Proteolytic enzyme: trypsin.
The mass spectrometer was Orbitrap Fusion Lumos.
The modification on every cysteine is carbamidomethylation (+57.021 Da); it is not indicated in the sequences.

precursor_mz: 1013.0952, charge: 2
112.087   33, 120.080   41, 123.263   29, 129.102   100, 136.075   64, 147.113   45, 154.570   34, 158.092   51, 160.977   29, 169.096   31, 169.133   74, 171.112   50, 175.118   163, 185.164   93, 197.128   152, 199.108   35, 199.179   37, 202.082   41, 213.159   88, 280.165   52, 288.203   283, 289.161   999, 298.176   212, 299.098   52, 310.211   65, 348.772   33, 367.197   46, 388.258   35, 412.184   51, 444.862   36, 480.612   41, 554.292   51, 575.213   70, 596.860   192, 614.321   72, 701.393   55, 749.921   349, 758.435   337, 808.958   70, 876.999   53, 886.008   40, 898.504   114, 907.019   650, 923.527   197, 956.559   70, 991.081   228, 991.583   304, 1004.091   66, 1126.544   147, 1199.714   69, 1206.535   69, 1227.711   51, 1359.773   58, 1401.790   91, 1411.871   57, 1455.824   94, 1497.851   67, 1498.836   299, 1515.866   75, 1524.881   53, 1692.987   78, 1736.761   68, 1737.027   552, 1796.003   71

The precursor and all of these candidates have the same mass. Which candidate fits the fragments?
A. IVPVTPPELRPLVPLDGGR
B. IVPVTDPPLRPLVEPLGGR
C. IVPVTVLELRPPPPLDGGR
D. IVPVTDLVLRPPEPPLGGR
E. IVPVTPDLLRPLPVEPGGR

The answer is IVPVTPPELRPLVPLDGGR, option A. Matched b and y ions stand at 15 for A, 10 for B, 12 for C, 10 for D and 12 for E.

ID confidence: very strong
Marked peaks:
mz,ion
175.118,y1 +R
289.161,y3 +GG
614.321,y6 +PLD
923.527,y9 +PLV
596.860,y11++ +LR
1515.866,y14 +PPE
758.435,y14++
808.958,y15++ +T
907.019,y17++ +PV
956.559,y18++ +V
213.159,b2 +IV
310.211,b3 +P
1199.714,b11
1411.871,b13 +LV
1737.027,b16 +PLD
158.092,y1-NH3
1401.790,y13-NH3
701.393,y13-NH3++
1497.851,y14-H2O
1498.836,y14-NH3
749.921,y14-NH3++
1796.003,y17-NH3
898.504,y17-NH3++
185.164,a2
1004.091,precursor-H2O++
169.133,internal VP-CO
171.112,internal TP-CO
197.128,internal VP
199.108,internal TP
280.165,internal PVT-H2O
298.176,internal PVT
112.087,imm. R-NH3